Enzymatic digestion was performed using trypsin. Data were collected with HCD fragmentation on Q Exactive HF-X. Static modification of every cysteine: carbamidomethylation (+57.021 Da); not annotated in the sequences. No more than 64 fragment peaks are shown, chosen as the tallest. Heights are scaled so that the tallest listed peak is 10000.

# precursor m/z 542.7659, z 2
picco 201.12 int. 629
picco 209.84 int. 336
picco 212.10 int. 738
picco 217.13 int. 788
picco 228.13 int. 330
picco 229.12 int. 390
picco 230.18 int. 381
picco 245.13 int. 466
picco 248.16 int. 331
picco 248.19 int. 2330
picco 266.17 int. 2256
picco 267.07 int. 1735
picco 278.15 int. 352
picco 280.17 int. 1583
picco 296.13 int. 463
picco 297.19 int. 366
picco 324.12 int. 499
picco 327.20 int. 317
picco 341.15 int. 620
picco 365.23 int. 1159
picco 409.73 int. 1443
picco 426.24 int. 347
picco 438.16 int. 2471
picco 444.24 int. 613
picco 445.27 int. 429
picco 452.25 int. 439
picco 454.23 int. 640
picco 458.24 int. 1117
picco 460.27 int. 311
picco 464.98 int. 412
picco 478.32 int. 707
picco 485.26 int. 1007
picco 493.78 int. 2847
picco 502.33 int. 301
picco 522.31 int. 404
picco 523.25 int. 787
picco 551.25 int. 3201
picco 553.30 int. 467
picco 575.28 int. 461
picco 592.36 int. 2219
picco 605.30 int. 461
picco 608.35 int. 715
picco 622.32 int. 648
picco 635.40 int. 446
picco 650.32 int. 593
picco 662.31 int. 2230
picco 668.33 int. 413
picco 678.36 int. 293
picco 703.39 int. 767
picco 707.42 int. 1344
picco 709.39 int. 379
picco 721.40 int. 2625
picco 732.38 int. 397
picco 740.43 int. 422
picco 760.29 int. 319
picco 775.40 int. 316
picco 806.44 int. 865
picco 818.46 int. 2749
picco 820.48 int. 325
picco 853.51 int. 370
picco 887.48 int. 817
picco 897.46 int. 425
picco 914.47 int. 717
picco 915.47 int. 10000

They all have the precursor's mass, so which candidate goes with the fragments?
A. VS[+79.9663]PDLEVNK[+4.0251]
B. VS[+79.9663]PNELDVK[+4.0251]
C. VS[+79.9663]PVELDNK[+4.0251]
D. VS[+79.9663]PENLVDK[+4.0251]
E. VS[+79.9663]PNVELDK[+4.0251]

D = VS[+79.9663]PENLVDK[+4.0251].

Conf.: 0.99
Fragment ions: 266.17 -> y2, 365.23 -> y3, 478.32 -> y4, 592.36 -> y5, 721.40 -> y6, 818.46 -> y7, 409.73 -> y7^2+, 267.07 -> b2, 248.16 -> y2-H2O, 703.39 -> y6-H2O, 887.48 -> y8-H3PO4, 444.24 -> y8-H3PO4^2+, 622.32 -> b6-H3PO4, 493.78 -> prec-H3PO4^2+, 327.20 -> int NLV, 341.15 -> int PEN, 454.23 -> int PENL, 553.30 -> int PENLV, 668.33 -> int PENLVD